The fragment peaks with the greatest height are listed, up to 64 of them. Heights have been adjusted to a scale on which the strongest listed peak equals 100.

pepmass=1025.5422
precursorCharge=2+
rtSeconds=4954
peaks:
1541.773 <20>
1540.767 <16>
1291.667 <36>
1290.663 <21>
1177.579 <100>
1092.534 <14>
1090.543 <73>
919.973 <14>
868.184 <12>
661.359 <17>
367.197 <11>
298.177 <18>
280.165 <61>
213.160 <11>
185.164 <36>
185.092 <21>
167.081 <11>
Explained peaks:
y9	1090.543
y10 +S	1177.579
y11 +L	1290.663
y13 +SY	1540.767
b2 +VL	213.160
a2	185.164
PS-H2O internal	167.081
PS internal	185.092
LPS-H2O internal	280.165
LPS internal	298.177
PSLSYL internal	661.359
y13 M+1	1541.773
Plausible peptides:
1) VLPSLSYLSPQEEALFEK	fairly high, 90%
PTMs: none; Matched intensity: 82%; Backbone bonds with an ion: 5 of 17; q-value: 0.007; Residues the ladder does not order: V1-L2, P3-L5, S6-Y7, P10-K18

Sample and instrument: Experimental condition: organism: Medusavirus; material: purified virus particles; extract: whole virion proteins, tryptic digest; genome: AP018495. enzyme=trypsin. Tandem mass spectra were obtained on Q Exactive Plus.